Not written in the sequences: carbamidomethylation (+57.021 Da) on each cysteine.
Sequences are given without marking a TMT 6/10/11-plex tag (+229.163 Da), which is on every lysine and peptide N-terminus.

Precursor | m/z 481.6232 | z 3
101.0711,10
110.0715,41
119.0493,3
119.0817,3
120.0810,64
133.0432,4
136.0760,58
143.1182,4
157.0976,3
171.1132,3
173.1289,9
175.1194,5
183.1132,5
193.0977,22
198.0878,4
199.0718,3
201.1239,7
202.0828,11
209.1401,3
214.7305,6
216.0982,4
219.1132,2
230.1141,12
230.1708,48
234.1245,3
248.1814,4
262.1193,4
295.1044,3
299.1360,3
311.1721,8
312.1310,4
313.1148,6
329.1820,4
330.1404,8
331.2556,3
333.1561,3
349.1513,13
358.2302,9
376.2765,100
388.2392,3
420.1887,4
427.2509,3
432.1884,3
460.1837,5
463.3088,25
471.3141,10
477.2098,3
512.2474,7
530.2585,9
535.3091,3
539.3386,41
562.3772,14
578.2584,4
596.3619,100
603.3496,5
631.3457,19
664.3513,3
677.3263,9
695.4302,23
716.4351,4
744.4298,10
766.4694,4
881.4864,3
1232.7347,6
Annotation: y1 (376.2765), y2 (463.3088), y3 (562.3772), b1 (358.2302), b2 (471.3141), b3 (631.3457), b4 (744.4298), b5 (881.4864), a3 (603.3496), a4 (716.4351), Imm-Q (101.0711), Imm-H (110.0715), Imm-C(cam) (133.0432), tag ion (230.1708)
Ranked matches:
1. QLCLHVSK, 0.99
PTMs: only the fixed ones
Error: -0.2 ppm
Intensity explained: 36%
Bonds covered: 7 of 7
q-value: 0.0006
Protein: Polypeptide N-acetylgalactosaminyltransferase 6 (GALNT6, Q8NCL4)
Taxon: Homo sapiens
Observed mass: 1441.848 Da

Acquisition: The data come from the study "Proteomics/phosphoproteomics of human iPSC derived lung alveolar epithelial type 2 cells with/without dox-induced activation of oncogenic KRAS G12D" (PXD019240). The sample comes from Homo sapiens. Proteins were digested with trypsin. Spectra from Q Exactive HF-X. Peaks come from MaxQuant's processed lists, in which most multiply charged fragments are given as 1+.